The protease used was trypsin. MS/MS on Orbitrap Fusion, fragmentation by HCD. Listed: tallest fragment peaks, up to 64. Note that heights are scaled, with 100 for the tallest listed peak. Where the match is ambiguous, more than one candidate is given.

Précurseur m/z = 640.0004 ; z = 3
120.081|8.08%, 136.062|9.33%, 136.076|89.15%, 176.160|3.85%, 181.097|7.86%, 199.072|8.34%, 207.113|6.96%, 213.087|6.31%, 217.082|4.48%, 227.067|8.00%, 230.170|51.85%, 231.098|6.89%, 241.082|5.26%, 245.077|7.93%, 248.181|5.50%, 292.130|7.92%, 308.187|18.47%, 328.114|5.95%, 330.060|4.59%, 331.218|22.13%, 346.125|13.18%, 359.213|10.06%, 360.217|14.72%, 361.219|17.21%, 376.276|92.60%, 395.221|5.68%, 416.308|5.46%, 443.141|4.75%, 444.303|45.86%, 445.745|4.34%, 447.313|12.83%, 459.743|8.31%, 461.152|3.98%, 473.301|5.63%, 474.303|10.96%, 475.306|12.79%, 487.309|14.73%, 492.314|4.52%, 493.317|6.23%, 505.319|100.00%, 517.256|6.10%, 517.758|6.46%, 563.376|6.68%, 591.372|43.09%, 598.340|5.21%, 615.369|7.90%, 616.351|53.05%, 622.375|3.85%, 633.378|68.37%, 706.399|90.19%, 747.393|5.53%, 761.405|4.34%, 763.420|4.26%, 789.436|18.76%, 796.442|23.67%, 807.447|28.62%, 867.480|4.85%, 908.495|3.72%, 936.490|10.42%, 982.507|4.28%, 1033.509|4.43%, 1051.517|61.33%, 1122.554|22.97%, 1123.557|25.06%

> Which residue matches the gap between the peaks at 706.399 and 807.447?
The observed gap, 101.048, agrees with the residue mass of threonine (T), 101.048.

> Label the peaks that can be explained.
y1 +K(tmt) 376.276
y2 +E 505.319
y3 +Q 633.378
y4 +Y 796.442
y5 +A 867.480
y6 +D 982.507
b1 +(tmt)-T 331.218
b2 +L 444.303
b3 +F 591.372
b4 +D 706.399
b5 +T 807.447
b6 +E 936.490
b7 +D 1051.517
b8 +A 1122.554
y2-H2O 487.309
y3-H2O 615.369
y3-NH3 616.351
y3-H2O(2+) 308.187
b5-H2O 789.436
b7-H2O 1033.509
a2 416.308
a3 563.376
a6 908.495
internal-DT-H2O 199.072
internal-TE-H2O 213.087
internal-DT 217.082
internal-ED-H2O 227.067
internal-TE 231.098
internal-ED 245.077
internal-YQ 292.130
internal-DTE-H2O 328.114
internal-DTE 346.125
internal-DTED 461.152
Imm-F 120.081
Imm-Y 136.076
tag ion 230.170
b8 M+1 1123.557

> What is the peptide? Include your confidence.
{"(tmt)-TLFDTEDAYQEK(tmt)": "99%"}

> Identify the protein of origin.
Unconventional myosin IC (Myo61F, Q23979), residues 694 to 705 (shared; other genes: 1).